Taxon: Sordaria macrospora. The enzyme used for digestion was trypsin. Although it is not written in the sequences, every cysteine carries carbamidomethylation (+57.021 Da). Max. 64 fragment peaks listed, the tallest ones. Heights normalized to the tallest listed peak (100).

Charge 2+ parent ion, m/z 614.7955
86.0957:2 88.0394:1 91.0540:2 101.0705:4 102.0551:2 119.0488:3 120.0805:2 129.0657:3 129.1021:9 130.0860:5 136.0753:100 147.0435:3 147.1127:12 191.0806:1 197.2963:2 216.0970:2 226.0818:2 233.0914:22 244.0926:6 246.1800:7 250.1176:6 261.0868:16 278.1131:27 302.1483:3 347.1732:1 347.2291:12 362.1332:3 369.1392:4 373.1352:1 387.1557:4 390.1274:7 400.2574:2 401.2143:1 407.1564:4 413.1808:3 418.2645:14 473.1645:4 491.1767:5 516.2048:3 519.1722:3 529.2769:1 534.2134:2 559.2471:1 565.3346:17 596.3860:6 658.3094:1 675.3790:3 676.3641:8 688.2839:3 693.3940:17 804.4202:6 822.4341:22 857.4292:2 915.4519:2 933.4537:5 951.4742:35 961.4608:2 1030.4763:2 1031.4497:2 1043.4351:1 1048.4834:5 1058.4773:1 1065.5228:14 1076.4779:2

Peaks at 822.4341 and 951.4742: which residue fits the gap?
The gap amounts to 129.0401; the matching residue is glutamate (E) at residue mass 129.0426.

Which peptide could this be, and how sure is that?
YNEEQFATVK, near certain

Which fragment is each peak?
{"136.0753": "Y immonium", "951.4742": "y8", "278.1131": "b2", "822.4341": "y7", "693.3940": "y6", "565.3346": "y5", "261.0868": "b2-NH3", "1065.5228": "y9", "418.2645": "y4", "147.1127": "y1", "347.2291": "y3", "129.1021": "y1-H2O", "676.3641": "y6-NH3", "390.1274": "b3-NH3", "246.1800": "y2", "804.4202": "y7-H2O", "244.0926": "internal NE", "250.1176": "a2", "130.0860": "y1-NH3", "407.1564": "b3", "101.0705": "Q immonium", "675.3790": "y6-H2O", "519.1722": "b4-NH3", "120.0805": "F immonium", "216.0970": "internal NE-CO", "400.2574": "y4-H2O", "102.0551": "E immonium", "226.0818": "internal NE-H2O", "373.1352": "internal NEE", "347.1732": "internal QFA"}

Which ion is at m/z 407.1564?
m/z 407.1564 is identified as b3, representing the first 3 residues (YNE), charge 1+.

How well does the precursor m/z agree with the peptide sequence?
The error is -0.6 ppm relative to the theoretical m/z of 614.7959.

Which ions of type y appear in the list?
y1, y2, y3, y4, y5, y6, y7, y8 and y9.